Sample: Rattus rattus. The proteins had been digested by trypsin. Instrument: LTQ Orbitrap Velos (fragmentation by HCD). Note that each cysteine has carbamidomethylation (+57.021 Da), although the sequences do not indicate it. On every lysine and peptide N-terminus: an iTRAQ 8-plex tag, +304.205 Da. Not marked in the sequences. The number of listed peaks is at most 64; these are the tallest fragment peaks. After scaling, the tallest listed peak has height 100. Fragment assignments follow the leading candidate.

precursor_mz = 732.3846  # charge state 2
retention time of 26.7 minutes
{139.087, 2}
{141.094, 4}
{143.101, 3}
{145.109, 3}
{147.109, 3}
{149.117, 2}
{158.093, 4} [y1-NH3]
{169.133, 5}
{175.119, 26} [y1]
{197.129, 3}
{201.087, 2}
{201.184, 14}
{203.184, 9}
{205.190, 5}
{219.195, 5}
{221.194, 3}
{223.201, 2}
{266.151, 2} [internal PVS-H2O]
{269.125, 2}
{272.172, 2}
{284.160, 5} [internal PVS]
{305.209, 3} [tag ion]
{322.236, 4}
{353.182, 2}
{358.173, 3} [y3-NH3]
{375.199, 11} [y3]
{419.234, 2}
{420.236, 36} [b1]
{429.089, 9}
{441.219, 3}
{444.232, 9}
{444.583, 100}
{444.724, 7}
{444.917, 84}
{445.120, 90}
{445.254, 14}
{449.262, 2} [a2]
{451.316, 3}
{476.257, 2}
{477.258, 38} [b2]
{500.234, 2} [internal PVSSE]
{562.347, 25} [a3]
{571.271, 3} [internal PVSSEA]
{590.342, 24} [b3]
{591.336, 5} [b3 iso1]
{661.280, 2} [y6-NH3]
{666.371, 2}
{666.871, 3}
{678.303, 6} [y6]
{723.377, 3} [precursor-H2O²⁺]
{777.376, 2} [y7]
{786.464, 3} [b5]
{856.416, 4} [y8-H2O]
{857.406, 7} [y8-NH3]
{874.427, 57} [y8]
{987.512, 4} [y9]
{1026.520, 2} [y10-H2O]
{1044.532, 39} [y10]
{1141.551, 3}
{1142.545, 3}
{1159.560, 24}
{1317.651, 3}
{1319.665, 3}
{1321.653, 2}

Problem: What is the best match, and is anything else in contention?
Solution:
1. DGIPVSSEAER [confident]

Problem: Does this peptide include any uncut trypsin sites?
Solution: The peptide contains none.

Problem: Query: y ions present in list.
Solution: y1, y3, y6, y7, y8, y9 and y10.

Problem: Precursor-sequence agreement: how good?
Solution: Computed m/z 732.3858, giving -1.6 ppm error.

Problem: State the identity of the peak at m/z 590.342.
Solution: You are looking at b3 at m/z 590.342, which corresponds to the first 3 residues (DGI), charge 1+.